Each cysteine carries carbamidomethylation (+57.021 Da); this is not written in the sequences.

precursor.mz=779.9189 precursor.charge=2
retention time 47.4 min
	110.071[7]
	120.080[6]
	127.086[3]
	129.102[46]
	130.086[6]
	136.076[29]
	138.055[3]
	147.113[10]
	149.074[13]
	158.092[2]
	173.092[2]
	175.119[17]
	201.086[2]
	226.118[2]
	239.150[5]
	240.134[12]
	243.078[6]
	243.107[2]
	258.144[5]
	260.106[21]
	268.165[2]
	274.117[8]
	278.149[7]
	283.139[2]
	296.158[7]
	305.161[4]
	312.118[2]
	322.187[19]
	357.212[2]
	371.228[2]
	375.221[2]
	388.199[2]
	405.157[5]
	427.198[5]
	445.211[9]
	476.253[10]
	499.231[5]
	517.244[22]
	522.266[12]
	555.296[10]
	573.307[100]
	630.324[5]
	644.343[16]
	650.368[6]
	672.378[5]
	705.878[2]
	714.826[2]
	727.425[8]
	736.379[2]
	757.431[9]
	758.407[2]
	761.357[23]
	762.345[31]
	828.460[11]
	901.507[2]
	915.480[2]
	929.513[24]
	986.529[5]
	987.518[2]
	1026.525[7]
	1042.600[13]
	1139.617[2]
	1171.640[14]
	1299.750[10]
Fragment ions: {"147.11": "y1 +K", "278.15": "y2 +M", "476.25": "y4 +PT", "573.31": "y5 +P", "644.34": "y6 +A", "757.43": "y7 +L", "828.46": "y8 +A", "929.51": "y9 +T", "1042.60": "y10 +I", "1171.64": "y11 +E", "1299.75": "y12 +K", "650.37": "y12^2+", "260.11": "b2 +MQ", "388.20": "b3 +K", "517.24": "b4 +E", "630.32": "b5 +I", "915.48": "b8 +TAL", "986.53": "b9 +A", "129.10": "y1-H2O", "130.09": "y1-NH3", "555.30": "y5-H2O", "705.88": "y13-NH3^2+", "243.08": "b2-NH3", "499.23": "b4-H2O", "173.09": "int. TA", "240.13": "int. KE-H2O", "258.14": "int. KE", "296.16": "int. PPT", "357.21": "int. TALA", "371.23": "int. KEI", "427.20": "int. PPTM"}
Proposed sequence: MQKEITALAPPTMK
Est. probability: 99%
Chemical formula: C68H119N17O20S2
Calculated mass: 1557.8259 Da
Cleavages seen: 11 of 13
Neutral mass: 1557.823 Da
Order taken from the database: M1-Q2, P11-T12

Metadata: This one is from Dreissena polymorpha. The proteins had been digested by trypsin. Acquired on Q Exactive.